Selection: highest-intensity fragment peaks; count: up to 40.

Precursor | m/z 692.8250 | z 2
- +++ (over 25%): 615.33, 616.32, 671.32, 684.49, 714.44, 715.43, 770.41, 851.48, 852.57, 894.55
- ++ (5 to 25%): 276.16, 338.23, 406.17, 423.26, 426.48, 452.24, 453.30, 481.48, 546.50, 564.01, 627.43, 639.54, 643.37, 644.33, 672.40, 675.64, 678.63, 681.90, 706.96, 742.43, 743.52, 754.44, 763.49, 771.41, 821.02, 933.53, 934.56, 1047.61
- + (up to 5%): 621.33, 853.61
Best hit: (pyro)-QFFQHVYNYR, probability 0.99
PTMs: cyclisation to pyroglutamate on the N-terminus; Molecular formula: C67H85N17O16; Theoretical neutral mass: 1383.6360 Da; Matched intensity: 70%; From protein: Rhodanese domain-containing protein (Tb06.30P15.560, Q586G5); Protein positions: 154-163; Taxon: Trypanosoma brucei; Residues whose order the peaks leave open: Q1-F2, Y9-R10
Interpreted peaks:
- 338.23: y2
- 406.17: b3
- 426.48: y6++
- 452.24: y3
- 453.30: y3 isotope
- 564.01: y8++
- 615.33: y4
- 616.32: y4 isotope
- 643.37: a5
- 671.32: b5
- 672.40: b5 isotope
- 714.44: y5
- 715.43: y5 isotope
- 742.43: a6
- 770.41: b6
- 771.41: b6 isotope
- 851.48: y6
- 852.57: y6 isotope
- 933.53: b7
- 1047.61: b8

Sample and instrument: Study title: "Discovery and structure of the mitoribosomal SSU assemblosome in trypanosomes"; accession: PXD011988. The sample was prepared from Trypanosoma brucei brucei TREU927. Conditions of this sample: strain: TREU927; material: affinity-purified mitoribosomal small subunit assembly intermediate. Peptides were generated by digestion with trypsin. Analysis was carried out on LTQ Orbitrap Elite. Expect fragment mass errors of up to 0.5 m/z.